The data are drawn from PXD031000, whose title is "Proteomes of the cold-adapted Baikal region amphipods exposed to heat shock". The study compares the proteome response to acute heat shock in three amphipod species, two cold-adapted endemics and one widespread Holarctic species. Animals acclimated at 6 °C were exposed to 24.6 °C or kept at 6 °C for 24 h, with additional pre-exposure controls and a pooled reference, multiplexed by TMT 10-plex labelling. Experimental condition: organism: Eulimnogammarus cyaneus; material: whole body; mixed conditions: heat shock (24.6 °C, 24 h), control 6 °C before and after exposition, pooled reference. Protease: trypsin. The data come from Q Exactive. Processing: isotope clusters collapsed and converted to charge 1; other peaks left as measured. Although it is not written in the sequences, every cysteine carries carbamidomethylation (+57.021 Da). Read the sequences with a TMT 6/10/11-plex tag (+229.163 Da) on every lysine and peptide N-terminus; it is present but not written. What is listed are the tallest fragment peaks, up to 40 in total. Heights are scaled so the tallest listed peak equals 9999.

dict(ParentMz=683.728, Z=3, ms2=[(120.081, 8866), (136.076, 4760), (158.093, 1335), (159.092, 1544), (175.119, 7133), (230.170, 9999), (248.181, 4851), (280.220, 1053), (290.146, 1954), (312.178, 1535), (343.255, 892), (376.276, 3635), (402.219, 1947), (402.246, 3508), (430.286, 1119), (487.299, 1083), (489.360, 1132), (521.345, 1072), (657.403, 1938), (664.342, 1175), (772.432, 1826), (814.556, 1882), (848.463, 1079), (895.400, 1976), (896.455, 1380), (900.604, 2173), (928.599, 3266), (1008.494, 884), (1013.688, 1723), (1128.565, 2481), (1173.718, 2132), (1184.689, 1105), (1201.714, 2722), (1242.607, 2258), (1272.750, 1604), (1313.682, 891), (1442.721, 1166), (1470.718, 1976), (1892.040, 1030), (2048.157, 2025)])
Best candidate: KLNNLCAIFDINR - 0.98
Mods: only the fixed ones | Bonds covered: 8 of 12 | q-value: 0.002 | Neutral mass: 2048.162 Da | Residues whose order the peaks leave open: K1-N3, F9-D10, I11-N12
Fragment annotation:
- 120.081: imm. F
- 158.093: y1-NH3+
- 175.119: y1+
- 230.170: tag ion
- 402.246: y3+
- 521.345: b5++
- 664.342: y5+
- 814.556: b3+
- 848.463: y7+
- 900.604: a4+
- 928.599: b4+
- 1008.494: y8+
- 1173.718: a6+
- 1184.689: b6-NH3+
- 1201.714: b6+
- 1272.750: b7+